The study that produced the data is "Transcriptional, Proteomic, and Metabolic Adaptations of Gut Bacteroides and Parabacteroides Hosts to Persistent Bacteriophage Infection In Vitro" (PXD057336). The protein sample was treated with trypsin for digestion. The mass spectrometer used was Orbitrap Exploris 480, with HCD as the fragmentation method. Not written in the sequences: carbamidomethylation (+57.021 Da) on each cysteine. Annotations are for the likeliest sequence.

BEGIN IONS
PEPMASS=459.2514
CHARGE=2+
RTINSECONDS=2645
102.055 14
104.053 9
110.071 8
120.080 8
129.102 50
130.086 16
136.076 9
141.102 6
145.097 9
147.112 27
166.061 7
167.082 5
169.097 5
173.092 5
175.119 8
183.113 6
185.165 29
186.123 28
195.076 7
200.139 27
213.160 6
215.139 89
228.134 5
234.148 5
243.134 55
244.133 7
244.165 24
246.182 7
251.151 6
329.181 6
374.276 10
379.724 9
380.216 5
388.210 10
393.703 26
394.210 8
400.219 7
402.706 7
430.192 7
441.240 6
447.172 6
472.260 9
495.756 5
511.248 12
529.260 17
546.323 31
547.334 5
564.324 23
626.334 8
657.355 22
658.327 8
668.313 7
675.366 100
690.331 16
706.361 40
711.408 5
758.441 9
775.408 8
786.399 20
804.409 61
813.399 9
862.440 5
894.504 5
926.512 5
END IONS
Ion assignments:
y1+: 147.112
y2+: 246.182
y3+: 374.276
y5+: 546.323
y6+: 675.366
y7+: 804.409
y7++: 402.706
b2+: 243.134
y1-H2O+: 129.102
y1-NH3+: 130.086
y6-H2O+: 657.355
y6-H2O++: 329.181
y7-H2O+: 786.399
y7-H2O++: 393.703
a2+: 215.139
int(GDKV): 400.219
int(EGDK): 430.192
Imm-E: 102.055
Best match: LEEGDKVK, probability 99%
Modified residues: none
Elemental formula: C39H68N10O15
Calculated mass: 916.4866 Da
Precursor error: +1.8 ppm
Backbone bonds with an ion: 6 of 7
Protein: Translation initiation factor IF-3 (infC, A0A6N2RVD3)
Position in protein: 129-136
Species: Bacteroides intestinalis
Neutral mass: 916.488 Da
Order not shown by the fragments: G4-D5